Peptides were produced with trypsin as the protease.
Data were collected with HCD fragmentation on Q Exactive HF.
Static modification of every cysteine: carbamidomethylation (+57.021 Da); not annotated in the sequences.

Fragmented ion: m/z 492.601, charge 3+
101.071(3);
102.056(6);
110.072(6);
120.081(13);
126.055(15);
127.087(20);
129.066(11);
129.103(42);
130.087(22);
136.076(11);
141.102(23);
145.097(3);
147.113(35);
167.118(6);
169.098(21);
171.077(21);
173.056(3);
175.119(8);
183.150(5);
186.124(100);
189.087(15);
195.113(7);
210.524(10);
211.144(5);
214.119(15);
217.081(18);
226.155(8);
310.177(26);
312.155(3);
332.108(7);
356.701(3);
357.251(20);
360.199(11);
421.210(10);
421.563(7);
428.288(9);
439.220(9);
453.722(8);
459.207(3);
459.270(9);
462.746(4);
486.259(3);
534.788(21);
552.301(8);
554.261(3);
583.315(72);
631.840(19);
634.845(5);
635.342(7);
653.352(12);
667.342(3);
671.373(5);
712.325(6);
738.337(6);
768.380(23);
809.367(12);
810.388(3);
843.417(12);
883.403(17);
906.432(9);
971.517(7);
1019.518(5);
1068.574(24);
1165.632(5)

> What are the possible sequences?
NVPPPKGDNEAPLK (confidence 0.99)

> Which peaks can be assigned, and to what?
{"a2": 186.124, "y11++": 583.315, "y1-H2O": 129.103, "y1": 147.113, "y10": 1068.574, "int AP-CO": 141.102, "y7-H2O": 768.380, "y1-NH3": 130.087, "int AP": 169.098, "y10++": 534.788, "y3": 357.251, "y12++": 631.840, "b2": 214.119, "y8": 843.417, "y4": 428.288, "int PK": 226.155, "y12+++": 421.563, "int PP": 195.113, "y9": 971.517, "int PP-CO": 167.118, "E immonium": 102.056, "y6": 671.373, "y11": 1165.632, "int PL-CO": 183.150, "int PL": 211.144, "y9++": 486.259, "int GD": 173.056}